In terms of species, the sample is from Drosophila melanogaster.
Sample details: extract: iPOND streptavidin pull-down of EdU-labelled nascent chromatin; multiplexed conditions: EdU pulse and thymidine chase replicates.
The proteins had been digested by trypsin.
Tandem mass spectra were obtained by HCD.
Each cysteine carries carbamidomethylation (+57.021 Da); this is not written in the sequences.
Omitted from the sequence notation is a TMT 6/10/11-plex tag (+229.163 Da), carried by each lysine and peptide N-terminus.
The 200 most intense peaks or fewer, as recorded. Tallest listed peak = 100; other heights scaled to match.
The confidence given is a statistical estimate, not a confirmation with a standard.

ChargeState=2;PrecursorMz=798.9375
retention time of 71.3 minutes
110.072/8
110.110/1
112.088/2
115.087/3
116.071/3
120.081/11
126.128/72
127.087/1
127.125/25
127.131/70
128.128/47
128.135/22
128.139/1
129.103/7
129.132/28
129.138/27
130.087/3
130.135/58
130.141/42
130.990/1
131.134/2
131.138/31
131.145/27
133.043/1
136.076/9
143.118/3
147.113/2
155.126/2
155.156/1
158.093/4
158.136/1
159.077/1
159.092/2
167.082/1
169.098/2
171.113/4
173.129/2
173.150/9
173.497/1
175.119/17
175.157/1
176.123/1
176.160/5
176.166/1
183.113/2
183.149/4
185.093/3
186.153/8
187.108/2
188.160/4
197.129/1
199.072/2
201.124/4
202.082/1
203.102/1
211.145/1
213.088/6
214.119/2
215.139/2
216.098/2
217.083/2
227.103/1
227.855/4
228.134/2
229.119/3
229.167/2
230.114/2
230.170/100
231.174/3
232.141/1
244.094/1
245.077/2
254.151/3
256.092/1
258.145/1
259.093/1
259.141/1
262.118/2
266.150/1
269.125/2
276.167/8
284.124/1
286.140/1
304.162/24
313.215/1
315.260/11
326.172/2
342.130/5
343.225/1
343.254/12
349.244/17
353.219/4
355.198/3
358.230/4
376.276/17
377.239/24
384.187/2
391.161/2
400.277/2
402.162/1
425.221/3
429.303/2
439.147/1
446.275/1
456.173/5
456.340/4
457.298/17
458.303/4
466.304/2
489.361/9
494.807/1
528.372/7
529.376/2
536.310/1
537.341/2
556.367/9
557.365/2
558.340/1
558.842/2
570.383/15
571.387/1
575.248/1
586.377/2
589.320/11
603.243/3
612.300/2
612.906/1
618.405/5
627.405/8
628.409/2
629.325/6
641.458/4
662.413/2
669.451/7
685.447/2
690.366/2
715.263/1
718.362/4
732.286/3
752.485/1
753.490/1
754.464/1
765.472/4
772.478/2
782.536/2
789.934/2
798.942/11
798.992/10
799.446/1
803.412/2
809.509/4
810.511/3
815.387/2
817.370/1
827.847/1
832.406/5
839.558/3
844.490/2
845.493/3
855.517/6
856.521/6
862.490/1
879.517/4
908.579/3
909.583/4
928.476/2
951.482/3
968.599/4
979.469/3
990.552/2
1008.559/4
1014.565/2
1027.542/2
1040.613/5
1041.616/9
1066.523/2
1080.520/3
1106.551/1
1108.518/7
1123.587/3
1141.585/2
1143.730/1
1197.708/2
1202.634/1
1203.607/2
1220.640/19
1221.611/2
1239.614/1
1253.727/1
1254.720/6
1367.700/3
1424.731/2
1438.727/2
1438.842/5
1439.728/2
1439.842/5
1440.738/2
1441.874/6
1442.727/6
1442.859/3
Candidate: FPDENFELK, 0.99
Modified residues: only the fixed ones | Elemental formula: C69[13C]8H115N13[15N]2O21 | Precursor mass error: +0.2 ppm | Stretches of unproven order: none
Ion assignments:
376.28: y1
489.36: y2
618.41: y3
765.47: y4
879.52: y5
1008.56: y6
1123.59: y7
1220.64: y8
377.24: b1
589.32: b3
718.36: b4
832.41: b5
979.47: b6
1108.52: b7
1221.61: b8
862.49: y5-NH3
990.55: y6-H2O
1106.55: y7-NH3
1202.63: y8-H2O
815.39: b5-NH3
349.24: a1
690.37: a4
951.48: a6
1080.52: a7
789.93: parent-H2O++
798.94: parent++
342.13: int. PDE
391.16: int. ENF
456.17: int. PDEN
603.24: int. PDENF
732.29: int. PDENFE
120.08: immonium F
230.17: intact tag
126.13: reporter ion
127.13: reporter ion
127.13: reporter ion
128.13: reporter ion
128.14: reporter ion
128.14: reporter ion
129.13: reporter ion
129.14: reporter ion
130.14: reporter ion
130.14: reporter ion
131.13: reporter ion
131.14: reporter ion
131.15: reporter ion
231.17: intact tag iso1
799.45: parent++ iso1